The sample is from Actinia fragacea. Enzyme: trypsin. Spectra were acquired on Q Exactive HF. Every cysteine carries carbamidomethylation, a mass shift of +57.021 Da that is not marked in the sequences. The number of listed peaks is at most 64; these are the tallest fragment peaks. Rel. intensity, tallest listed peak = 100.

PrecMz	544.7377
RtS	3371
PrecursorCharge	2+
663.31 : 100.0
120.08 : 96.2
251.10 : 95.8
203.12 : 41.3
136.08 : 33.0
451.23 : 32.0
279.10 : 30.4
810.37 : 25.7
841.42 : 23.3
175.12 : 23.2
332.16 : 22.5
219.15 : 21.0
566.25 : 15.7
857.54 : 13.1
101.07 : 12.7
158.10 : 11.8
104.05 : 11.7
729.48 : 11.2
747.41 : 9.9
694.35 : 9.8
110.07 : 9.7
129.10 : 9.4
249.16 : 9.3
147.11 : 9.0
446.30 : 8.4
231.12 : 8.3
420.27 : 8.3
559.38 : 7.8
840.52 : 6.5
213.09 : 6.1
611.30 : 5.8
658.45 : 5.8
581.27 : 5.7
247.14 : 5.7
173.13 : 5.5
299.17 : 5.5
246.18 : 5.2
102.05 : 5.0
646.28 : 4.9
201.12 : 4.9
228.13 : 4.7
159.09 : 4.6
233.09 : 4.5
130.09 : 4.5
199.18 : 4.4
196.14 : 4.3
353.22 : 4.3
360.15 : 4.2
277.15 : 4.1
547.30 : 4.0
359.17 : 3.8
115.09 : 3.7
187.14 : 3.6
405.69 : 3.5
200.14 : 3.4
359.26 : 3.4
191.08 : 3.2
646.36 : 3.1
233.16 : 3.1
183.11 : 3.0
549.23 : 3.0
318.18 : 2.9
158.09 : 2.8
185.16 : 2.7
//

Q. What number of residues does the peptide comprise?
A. Its length is 8 residues.

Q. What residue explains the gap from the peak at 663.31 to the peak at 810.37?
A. The observed gap, 147.06, agrees with the residue mass of phenylalanine (F), 147.07.

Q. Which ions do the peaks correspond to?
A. 102.05 immonium E, 120.08 immonium F, 136.08 immonium Y, 158.09 y1-NH3, 175.12 y1, 213.09 PD internal, 251.10 a2, 279.10 b2, 332.16 y5²⁺, 360.15 FPD internal, 405.69 y6²⁺, 451.23 y3, 549.23 y4-NH3, 566.25 y4, 646.28 y5-NH3, 663.31 y5, 810.37 y6

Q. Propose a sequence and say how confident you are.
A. DYFPDFER [almost certain]
Likely also present: MVQAVLSLVK, 2+, precursor 544.33. Ions: 147.11 y1, 231.12 b2, 246.18 y2, 359.17 b3, 359.26 y3, 446.30 y4, 559.38 y5, 658.45 y6, 729.48 y7, 857.54 y8